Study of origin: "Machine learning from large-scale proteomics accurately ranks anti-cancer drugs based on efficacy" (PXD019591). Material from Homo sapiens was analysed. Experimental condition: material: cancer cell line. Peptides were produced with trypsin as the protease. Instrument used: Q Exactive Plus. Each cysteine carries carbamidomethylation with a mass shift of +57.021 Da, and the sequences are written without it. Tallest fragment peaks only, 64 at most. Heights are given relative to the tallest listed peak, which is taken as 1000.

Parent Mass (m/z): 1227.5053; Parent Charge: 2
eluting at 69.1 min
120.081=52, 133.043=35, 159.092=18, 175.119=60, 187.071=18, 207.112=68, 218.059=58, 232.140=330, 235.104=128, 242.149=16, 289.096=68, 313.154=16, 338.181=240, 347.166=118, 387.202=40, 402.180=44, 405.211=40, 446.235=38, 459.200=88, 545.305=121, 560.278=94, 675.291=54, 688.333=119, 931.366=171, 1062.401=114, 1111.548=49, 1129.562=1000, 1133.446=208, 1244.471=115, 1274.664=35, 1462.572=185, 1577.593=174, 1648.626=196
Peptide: SFLGCQLADAEEAMY[+79.9663]QNVDGR (99%)
Molecular formula: C99H153N28O39PS2
Theoretical neutral mass: 2453.0029 Da
Mass error: -2.8 ppm
Intensity explained: 64%
Bond coverage: 14 of 20
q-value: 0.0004
From protein: Receptor-type tyrosine-protein kinase FLT3 (FLT3, P36888)
Protein positions: 941-961
Protein's organism: Homo sapiens
Residues whose order the peaks leave open: S1-F2, L3-G4, C5-L7, A10-E12
Marked peaks: 120.081: Imm-F | 133.043: Imm-C(cam) | 175.119: y(1) | 187.071: int(AD) | 207.112: a(2) | 218.059: int(GC) | 232.140: y(2) | 235.104: b(2) | 242.149: int(QL) | 289.096: int(CQ) | 347.166: y(3) | 387.202: b(4)-H2O | 402.180: int(CQL) | 405.211: b(4) | 446.235: y(4) | 459.200: int(LGCQ) | 560.278: y(5) | 675.291: b(6)-H2O | 688.333: y(6) | 931.366: y(7) | 1062.401: y(8) | 1133.446: y(9) | 1244.471: y(10)-H2O | 1462.572: y(12) | 1577.593: y(13) | 1648.626: y(14)